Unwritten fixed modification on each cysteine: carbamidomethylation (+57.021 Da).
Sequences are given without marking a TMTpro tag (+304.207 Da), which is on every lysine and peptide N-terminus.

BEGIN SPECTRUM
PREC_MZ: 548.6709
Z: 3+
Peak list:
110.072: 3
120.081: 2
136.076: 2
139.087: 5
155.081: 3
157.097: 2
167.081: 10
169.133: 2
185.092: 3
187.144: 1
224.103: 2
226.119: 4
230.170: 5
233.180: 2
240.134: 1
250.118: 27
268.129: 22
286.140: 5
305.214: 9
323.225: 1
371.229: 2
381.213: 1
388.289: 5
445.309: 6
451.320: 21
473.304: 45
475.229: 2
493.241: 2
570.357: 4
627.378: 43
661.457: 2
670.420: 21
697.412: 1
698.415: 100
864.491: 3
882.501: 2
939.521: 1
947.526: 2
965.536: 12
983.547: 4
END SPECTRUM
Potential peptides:
1) PAPGAPSTLPK 99%
Mods: only the fixed ones | Chemical formula: C63[13C]14H128N14[15N]4O20 | Matched intensity: 82% | Bonds covered: 7 of 10 | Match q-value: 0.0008 | From protein: Zyxin (ZYX, A0A9F2QBF9) | Protein positions: 284-294 | Species: Python bivittatus | Precursor neutral mass: 1642.991 Da | Order not fixed by the main ion series: P1-A2, P6-S7, L9-P10
Matched peaks: 155.081 is PG internal; 157.097 is PS-CO internal; 167.081 is PS-H2O internal; 185.092 is PS internal; 226.119 is APG internal; 268.129 is PST-H2O internal; 286.140 is PST internal; 305.214 is tag ion; 445.309 is a2; 451.320 is y1; 473.304 is b2; 570.357 is b3; 627.378 is b4; 661.457 is y3; 670.420 is a5; 698.415 is b5; 864.491 is b7-H2O; 882.501 is b7; 965.536 is b8-H2O; 983.547 is b8

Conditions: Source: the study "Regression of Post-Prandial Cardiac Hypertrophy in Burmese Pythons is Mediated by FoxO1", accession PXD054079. The sample analysed here came from Python bivittatus. Conditions of this sample: material: heart ventricle tissue; mixed: pooled feeding timepoints (TMT multiplex). Protein digestion was performed with trypsin. Note that the instrument was Q Exactive HF-X. The software merged each recognised isotope cluster into one peak at charge 1.